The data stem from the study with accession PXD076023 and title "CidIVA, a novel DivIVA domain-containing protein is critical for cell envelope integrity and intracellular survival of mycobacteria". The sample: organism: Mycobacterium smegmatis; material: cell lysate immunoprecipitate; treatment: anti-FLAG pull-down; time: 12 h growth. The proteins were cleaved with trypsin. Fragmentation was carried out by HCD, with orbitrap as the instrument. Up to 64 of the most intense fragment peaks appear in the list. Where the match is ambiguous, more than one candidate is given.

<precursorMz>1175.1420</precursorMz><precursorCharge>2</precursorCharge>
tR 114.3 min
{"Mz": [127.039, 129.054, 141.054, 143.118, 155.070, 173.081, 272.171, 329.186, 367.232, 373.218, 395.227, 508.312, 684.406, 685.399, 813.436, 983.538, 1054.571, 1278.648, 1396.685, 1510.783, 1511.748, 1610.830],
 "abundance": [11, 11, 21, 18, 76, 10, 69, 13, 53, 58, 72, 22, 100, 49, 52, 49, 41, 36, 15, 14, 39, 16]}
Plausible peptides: {"QLGILSQVNDNLAGLEPTLTPR": 0.90}
PTMs: none; Theoretical neutral mass: 2348.2700 Da; Precursor error: -0.2 ppm; Share of listed intensity explained: 61%; Cleavages seen: 7 of 21; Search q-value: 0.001; Neutral mass: 2348.269 Da
Ions assigned:
y2: 272.17
y3: 373.22
b4-NH3: 395.23
b5-NH3: 508.31
y6: 684.41
y7: 813.44
y9: 983.54
y10: 1054.57
b12-NH3: 1278.65
y14: 1510.78